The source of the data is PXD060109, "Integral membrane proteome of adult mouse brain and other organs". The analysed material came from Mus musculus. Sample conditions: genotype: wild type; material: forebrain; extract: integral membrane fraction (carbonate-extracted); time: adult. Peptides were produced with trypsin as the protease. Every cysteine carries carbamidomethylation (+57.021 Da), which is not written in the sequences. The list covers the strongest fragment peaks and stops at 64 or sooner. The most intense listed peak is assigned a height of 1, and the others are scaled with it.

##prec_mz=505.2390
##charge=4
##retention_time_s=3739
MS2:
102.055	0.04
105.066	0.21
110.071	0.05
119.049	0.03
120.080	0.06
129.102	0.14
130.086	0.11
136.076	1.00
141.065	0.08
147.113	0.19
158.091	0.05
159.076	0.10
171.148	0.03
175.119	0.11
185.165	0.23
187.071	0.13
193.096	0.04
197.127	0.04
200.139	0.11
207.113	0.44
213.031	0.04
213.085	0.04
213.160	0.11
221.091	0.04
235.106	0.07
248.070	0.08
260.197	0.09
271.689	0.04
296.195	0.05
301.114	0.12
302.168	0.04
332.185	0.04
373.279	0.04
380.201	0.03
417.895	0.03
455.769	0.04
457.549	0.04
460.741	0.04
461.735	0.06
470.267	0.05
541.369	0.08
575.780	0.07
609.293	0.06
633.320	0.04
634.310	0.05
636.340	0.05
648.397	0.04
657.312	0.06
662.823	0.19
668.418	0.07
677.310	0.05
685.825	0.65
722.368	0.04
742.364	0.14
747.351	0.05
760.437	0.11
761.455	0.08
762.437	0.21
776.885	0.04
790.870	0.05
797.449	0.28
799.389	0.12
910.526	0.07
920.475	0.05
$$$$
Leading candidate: AYGENIGYS(fo)EKDRFQGR
Confidence: likely
Not ruled out: AYGENIGYSEK(fo)DRFQGR [unlikely]
Species: Mus musculus; Precursor neutral mass: 2016.927 Da
What each peak is for the leading candidate:
- Y immonium, 136.076
- y11++, 685.825
- a2, 207.113
- y12++, 742.364
- GE internal, 187.071
- GEN internal, 301.114
- y13++, 799.389
- y1, 175.119
- GE-CO internal, 159.076
- y9++, 575.780
- b2, 235.106
- y10++, 657.312
- F immonium, 120.080
- y13-NH3++, 790.870
- y11-NH3++, 677.310
- y1-NH3, 158.091
- y5++, 332.185
- YG-CO internal, 193.096
- YG internal, 221.091
- E immonium, 102.055
- y11+++, 457.549